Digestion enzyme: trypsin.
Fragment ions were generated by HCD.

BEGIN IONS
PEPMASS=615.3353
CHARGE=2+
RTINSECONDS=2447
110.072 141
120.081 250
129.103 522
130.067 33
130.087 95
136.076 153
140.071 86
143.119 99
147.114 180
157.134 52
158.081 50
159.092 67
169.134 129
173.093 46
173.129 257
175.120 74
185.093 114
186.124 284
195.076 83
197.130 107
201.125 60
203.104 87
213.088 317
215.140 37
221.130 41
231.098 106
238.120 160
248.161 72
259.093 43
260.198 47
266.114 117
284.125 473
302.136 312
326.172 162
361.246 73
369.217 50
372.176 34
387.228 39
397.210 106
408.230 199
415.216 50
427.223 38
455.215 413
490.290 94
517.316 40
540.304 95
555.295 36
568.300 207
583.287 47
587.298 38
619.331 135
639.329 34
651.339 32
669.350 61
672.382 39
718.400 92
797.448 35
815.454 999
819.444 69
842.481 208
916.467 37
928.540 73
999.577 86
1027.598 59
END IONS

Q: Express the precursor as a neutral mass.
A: Using (m/z − 1.00728) × 2, the mass is 1228.656 Da.

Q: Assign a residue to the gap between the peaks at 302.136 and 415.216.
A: The separation is 113.080, consistent with leucine or isoleucine (L/I) at residue mass 113.084.

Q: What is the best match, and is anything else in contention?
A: ETALPVEEITK, probability 0.99

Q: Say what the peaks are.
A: 129.103 -> y1-H2O+; 130.087 -> y1-NH3+; 147.114 -> y1+; 169.134 -> int(PV-CO); 173.093 -> int(TA); 197.130 -> int(PV); 203.104 -> a2+; 213.088 -> b2-H2O+; 215.140 -> int(IT); 231.098 -> b2+; 248.161 -> y2+; 259.093 -> int(EE); 284.125 -> b3-H2O+; 302.136 -> b3+; 326.172 -> int(PVE); 361.246 -> y3+; 372.176 -> int(EEI); 387.228 -> a4+; 397.210 -> b4-H2O+; 408.230 -> y7++; 415.216 -> b4+; 455.215 -> int(PVEE); 490.290 -> y4+; 568.300 -> int(PVEEI); 619.331 -> y5+; 669.350 -> int(PVEEIT); 718.400 -> y6+; 797.448 -> y7-H2O+; 815.454 -> y7+; 928.540 -> y8+; 999.577 -> y9+

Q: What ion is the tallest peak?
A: m/z 815.454 is labelled y7+, which refers to the last 7 residues (PVEEITK), charge 1+.

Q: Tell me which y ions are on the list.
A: y1, y2, y3, y4, y5, y6, y7, y8 and y9.

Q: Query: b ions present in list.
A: b2, b3 and b4.